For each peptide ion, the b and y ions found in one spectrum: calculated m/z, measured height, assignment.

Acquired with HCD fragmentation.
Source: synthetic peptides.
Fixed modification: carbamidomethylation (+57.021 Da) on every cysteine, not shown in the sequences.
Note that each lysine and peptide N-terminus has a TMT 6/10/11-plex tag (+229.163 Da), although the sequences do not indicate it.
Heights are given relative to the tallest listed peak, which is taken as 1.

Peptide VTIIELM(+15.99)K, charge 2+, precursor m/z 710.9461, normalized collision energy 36
BEGIN PEAKS
(329.239; 1.00) = b1
(430.286; 0.76) = b2
(543.370; 0.72) = b3
(785.497; 0.59) = b5
(376.276; 0.46) = y1
(656.454; 0.46) = b4
(898.581; 0.24) = b6
(636.395; 0.17) = y3
(765.438; 0.16) = y4
(878.522; 0.13) = y5
(523.311; 0.12) = y2
(1092.654; 0.08) = y7
END PEAKS

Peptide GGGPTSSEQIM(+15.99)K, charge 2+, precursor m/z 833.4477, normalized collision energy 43
BEGIN PEAKS
(376.276; 1.00) = y1
(401.235; 0.85) = b3
(1030.500; 0.83) = b9
(902.442; 0.76) = b8
(344.213; 0.56) = b2
(686.367; 0.52) = b6
(287.192; 0.49) = b1
(599.335; 0.46) = b5
(773.399; 0.46) = b7
(1143.584; 0.26) = b10
(498.287; 0.07) = b4
(523.311; 0.07) = y2
END PEAKS

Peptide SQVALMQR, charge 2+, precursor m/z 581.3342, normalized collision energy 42
BEGIN PEAKS
(175.119; 1.00) = y1
(615.366; 0.83) = b4
(544.329; 0.51) = b3
(445.261; 0.49) = b2
(728.450; 0.41) = b5
(317.202; 0.25) = b1
(618.339; 0.13) = y5
(303.178; 0.12) = y2
(434.218; 0.09) = y3
(717.408; 0.08) = y6
(859.491; 0.08) = b6
(547.302; 0.07) = y4
(845.466; 0.06) = y7
END PEAKS

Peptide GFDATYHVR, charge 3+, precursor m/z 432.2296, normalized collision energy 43
BEGIN PEAKS
(549.287; 1.00) = b3
(175.119; 0.34) = y1
(411.246; 0.27) = y3
(274.187; 0.24) = y2
(434.260; 0.23) = b2
(287.192; 0.21) = b1
(206.127; 0.14) = y3++
(620.324; 0.14) = b4
(574.310; 0.13) = y4
(675.357; 0.05) = y5
(721.372; 0.03) = b5
(287.658; 0.02) = y4++
(746.394; 0.01) = y6
(861.421; 0.01) = y7
END PEAKS

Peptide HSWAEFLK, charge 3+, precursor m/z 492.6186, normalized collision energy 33
BEGIN PEAKS
(376.276; 1.00) = y1
(489.360; 0.59) = y2
(320.674; 0.44) = b3++
(420.714; 0.34) = b5++
(356.192; 0.29) = b4++
(636.428; 0.28) = y3
(454.261; 0.25) = b2
(367.229; 0.17) = b1
(840.420; 0.17) = b5
(711.378; 0.12) = b4
(765.471; 0.11) = y4
(640.340; 0.10) = b3
(836.508; 0.06) = y5
(245.184; 0.05) = y2++
(494.248; 0.04) = b6++
(227.634; 0.03) = b2++
(987.489; 0.03) = b6
(318.718; 0.02) = y3++
(184.118; 0.01) = b1++
END PEAKS

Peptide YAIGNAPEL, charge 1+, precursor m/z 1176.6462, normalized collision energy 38
BEGIN PEAKS
(464.271; 1.00) = b2
(393.234; 0.71) = b1
(748.419; 0.51) = b5
(577.355; 0.30) = b3
(634.376; 0.29) = b4
(358.197; 0.13) = y3
(819.456; 0.10) = b6
(429.234; 0.02) = y4
(261.145; 0.01) = y2
(1045.552; 0.01) = b8
END PEAKS

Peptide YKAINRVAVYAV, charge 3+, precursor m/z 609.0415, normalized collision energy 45
BEGIN PEAKS
(467.810; 1.00) = b4++
(411.268; 0.92) = b3++
(687.935; 0.72) = b8++
(118.086; 0.61) = y1
(189.123; 0.56) = y2
(524.831; 0.56) = b5++
(602.882; 0.39) = b6++
(375.749; 0.36) = b2++
(737.469; 0.33) = b9++
(393.234; 0.31) = b1
(652.416; 0.28) = b7++
(1075.626; 0.17) = y10
(777.462; 0.14) = y7
(819.001; 0.14) = b10++
(891.505; 0.14) = y8
(750.491; 0.08) = b2
(821.529; 0.08) = b3
(1004.589; 0.08) = y9
(1048.656; 0.08) = b5
(716.945; 0.06) = y11++
END PEAKS